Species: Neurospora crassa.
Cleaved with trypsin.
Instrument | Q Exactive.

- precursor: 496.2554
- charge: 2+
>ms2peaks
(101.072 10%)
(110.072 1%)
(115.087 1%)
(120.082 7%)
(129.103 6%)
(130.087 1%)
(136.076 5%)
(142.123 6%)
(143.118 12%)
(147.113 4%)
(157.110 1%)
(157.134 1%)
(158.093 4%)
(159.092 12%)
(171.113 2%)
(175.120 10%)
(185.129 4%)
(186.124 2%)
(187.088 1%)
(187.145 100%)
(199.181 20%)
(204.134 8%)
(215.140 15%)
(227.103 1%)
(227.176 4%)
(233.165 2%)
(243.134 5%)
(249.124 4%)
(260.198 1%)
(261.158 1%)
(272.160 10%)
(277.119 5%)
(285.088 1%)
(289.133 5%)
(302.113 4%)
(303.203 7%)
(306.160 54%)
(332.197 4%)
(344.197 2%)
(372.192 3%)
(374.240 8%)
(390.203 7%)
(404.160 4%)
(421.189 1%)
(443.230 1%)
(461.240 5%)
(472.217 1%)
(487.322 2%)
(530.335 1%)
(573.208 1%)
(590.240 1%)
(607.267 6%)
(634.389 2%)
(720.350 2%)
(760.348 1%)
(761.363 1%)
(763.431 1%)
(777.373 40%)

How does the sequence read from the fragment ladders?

Precursor (2+) at m/z 496.2554: neutral mass 990.496 Da.

y-ion ladder, read starting at the C-terminus, from H2O plus a proton (19.018):
y1 175.120: +156.102 = R
y2 306.160: +131.040 = M
y3 421.189: +115.029 = D
y4 607.267: +186.078 = W
y5 720.350: +113.083 = L/I
y6 777.373: +57.023 = G
Going from the last y ion to the whole peptide (MH+): 214.13 = a gap that fits L/I + T (order open)

The b ladder begins at 1.007 (a proton) and is read from the N-terminus:
b2 215.140: +214.133 = a gap that fits L/I + T (order open)
b3 272.160: +57.020 = G

Combined: {214.133}GLWDMR. These steps give only the mass of each gap. I and L are not distinguished.

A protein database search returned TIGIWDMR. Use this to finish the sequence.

214.133: TI, 214.132 by calculation
Calculated mass 990.496 Da; observed 990.496 Da.

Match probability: 0.99
Assigned peaks: 143.118 [int. IG-CO], 157.110 [y1-H2O], 158.093 [y1-NH3], 159.092 [W immonium], 171.113 [int. IG], 175.120 [y1], 187.145 [a2], 215.140 [b2], 272.160 [b3], 289.133 [y2-NH3], 302.113 [int. WD], 306.160 [y2], 404.160 [y3-NH3], 421.189 [y3], 472.217 [int. GIWD], 590.240 [y4-NH3], 607.267 [y4], 720.350 [y5], 760.348 [y6-NH3], 777.373 [y6]